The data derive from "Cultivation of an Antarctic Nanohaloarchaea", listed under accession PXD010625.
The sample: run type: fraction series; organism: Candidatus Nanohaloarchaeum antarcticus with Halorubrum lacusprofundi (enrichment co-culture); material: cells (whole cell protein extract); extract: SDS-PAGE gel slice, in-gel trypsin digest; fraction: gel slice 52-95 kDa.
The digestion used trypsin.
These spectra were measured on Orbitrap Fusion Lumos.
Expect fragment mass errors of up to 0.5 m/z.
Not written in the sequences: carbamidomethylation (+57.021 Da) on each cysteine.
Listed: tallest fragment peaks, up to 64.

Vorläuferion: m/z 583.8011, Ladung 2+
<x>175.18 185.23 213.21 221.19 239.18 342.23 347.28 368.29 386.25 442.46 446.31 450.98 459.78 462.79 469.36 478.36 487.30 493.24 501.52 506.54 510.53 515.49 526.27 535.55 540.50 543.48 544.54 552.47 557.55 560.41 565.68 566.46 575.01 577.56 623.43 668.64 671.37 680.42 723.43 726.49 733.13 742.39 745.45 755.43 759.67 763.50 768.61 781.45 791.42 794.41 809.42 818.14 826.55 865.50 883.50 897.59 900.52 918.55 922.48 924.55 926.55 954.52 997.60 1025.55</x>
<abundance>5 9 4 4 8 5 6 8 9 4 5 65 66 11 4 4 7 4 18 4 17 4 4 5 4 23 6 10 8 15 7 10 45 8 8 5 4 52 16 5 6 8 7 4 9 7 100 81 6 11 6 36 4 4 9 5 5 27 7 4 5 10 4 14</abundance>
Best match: FTHTGATYLR
Conf.: high
Modified residues: none
Chemical formula: C53H79N15O15
Calculated monoisotopic mass: 1165.5880 Da
Share of listed intensity explained: 50%
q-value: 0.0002
Precursor neutral mass: 1165.588 Da
Residues whose order the peaks leave open: T7-L9
Annotated peaks:
| m/z | ion |
|---|---|
| 175.18 | y1 |
| 221.19 | a2 |
| 368.29 | b3-18 |
| 386.25 | b3 |
| 450.98 | y8-18^2+ |
| 459.78 | y8^2+ |
| 469.36 | b4-18 |
| 487.30 | b4 |
| 501.52 | y9-18^2+ |
| 510.53 | y9^2+ |
| 526.27 | b5-18 |
| 552.47 | y4 |
| 575.01 | precursor-18^2+ |
| 623.43 | y5 |
| 680.42 | y6 |
| 763.50 | y7-18 |
| 781.45 | y7 |
| 900.52 | y8-18 |
| 918.55 | y8 |